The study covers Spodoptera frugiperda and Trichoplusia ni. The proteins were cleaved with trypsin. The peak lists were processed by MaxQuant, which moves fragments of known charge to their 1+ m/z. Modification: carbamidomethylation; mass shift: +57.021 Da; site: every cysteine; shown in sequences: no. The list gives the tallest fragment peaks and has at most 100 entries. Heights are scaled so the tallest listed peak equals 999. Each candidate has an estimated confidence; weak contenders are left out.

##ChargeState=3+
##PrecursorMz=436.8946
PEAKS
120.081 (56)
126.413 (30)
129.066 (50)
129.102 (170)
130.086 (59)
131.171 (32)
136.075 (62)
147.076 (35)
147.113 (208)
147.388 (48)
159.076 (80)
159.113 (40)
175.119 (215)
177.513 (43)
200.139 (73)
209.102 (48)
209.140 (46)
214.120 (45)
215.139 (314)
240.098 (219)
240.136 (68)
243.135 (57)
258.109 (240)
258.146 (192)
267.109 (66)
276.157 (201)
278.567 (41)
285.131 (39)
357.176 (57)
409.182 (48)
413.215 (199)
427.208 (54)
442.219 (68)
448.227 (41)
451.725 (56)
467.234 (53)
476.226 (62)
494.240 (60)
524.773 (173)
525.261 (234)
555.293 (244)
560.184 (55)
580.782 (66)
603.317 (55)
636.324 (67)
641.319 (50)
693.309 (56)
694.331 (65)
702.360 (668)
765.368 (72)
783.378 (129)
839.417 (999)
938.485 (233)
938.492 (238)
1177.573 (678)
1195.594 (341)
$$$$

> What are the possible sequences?
#1 IEQVHFAAHEK (0.99)

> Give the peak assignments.
147.113 (y1) | 276.157 (y2) | 413.215 (y3) | 555.293 (y5) | 702.360 (y6) | 839.417 (y7) | 938.485 (y8) | 1195.594 (y10) | 243.135 (b2) | 129.102 (y1-H2O) | 130.086 (y1-NH3) | 258.146 (y2-H2O) | 524.773 (y9-H2O++) | 525.261 (y9-NH3++) | 1177.573 (y10-H2O) | 215.139 (a2) | 209.102 (internal AH) | 240.098 (internal EQ-H2O) | 258.109 (internal EQ) | 267.109 (internal HE) | 357.176 (internal EQV) | 409.182 (internal AAHE) | 427.208 (internal HFAA) | 494.240 (internal EQVH) | 120.081 (F immonium)

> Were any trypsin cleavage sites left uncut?
No missed sites.

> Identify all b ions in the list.
b2.

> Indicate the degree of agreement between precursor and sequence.
The theoretical value, m/z 436.8947, yields a relative error of -0.2 ppm.

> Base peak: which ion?
The identity of the m/z 839.417 peak is y7: the last 7 residues (HFAAHEK), charge 1+.